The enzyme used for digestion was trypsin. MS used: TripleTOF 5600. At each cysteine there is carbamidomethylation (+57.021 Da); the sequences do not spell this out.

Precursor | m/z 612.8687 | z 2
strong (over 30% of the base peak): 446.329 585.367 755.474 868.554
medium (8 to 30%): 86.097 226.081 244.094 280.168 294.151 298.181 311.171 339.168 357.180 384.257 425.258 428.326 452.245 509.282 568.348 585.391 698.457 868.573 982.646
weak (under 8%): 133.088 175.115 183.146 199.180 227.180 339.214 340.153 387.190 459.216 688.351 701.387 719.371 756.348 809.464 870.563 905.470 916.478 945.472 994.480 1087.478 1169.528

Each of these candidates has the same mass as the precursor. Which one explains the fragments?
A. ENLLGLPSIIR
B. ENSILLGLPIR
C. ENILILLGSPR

Candidate A: ENLLGLPSIIR. Series b and y, matched ions: 6 for A, 1 for B and 4 for C.

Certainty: 0.99
Assigned peaks: imm L/I at 86.10 | b2-H2O at 226.08 | b2 at 244.09 | b3-H2O at 339.17 | b3-NH3 at 340.15 | b3 at 357.18 | y3-NH3 at 384.26 | b4-H2O at 452.25 | b5-H2O at 509.28 | y5-NH3 at 568.35 | y5 at 585.37 | y6 at 698.46 | y7 at 755.47 | y8 at 868.55